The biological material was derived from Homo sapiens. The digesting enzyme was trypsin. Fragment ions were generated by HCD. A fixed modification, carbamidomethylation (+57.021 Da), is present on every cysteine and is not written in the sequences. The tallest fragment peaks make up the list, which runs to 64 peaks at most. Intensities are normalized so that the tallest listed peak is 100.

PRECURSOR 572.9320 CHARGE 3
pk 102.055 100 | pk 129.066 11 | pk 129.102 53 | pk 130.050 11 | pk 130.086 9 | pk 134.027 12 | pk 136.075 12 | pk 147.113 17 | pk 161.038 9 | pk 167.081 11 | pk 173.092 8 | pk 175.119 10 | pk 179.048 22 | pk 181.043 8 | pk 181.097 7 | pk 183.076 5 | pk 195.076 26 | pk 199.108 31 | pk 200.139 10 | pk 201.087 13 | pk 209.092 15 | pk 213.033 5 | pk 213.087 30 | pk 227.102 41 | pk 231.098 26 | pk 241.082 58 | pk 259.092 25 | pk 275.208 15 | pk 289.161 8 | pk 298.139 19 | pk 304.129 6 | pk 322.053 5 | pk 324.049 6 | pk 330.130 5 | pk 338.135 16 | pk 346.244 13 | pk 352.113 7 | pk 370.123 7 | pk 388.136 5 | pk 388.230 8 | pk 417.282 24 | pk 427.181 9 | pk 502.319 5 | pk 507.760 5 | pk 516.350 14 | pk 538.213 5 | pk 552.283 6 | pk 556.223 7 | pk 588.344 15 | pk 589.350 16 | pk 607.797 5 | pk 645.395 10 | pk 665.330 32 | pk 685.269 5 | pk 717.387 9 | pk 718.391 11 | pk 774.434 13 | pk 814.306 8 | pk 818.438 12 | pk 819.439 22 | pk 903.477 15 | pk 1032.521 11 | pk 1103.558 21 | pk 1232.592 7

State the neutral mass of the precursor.
With 1.00728 as the proton mass, (m/z − 1.00728) × 3 = 1715.774 Da.

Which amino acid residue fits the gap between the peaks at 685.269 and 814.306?
The peaks are 129.037 apart, matching glutamate (E) with residue mass 129.043.

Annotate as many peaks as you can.
102.055 a1
129.102 y1-H2O
130.086 y1-NH3
147.113 y1
173.092 int. EA-CO
183.076 int. EA-H2O
199.108 int. EP-CO
200.139 int. AK
201.087 int. EA
209.092 int. EP-H2O
227.102 int. EP
231.098 a2
241.082 b2-H2O
259.092 b2
275.208 y2
298.139 int. PEA
330.130 int. EAE
346.244 y3
370.123 b3-H2O
388.136 b3
417.282 y4
427.181 int. EPEA
507.760 y9-H2O++
516.350 y5
552.283 y10++
556.223 int. PEAEE
607.797 y11-H2O++
645.395 y6
665.330 y12++
685.269 b6
774.434 y7
814.306 b7
903.477 y8
1032.521 y9
1103.558 y10
1232.592 y11

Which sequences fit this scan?
EEEPEAEEEEVAAKK
Reliability: 0.99

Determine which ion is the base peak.
m/z 102.055 is assigned as a1, that is, the first residue (E), charge 1+, minus CO.

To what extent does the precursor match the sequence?
The calculated m/z equals 572.9319; accordingly, the error equals +0.2 ppm.

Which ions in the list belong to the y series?
y1, y2, y3, y4, y5, y6, y7, y8, y9, y10, y11 and y12.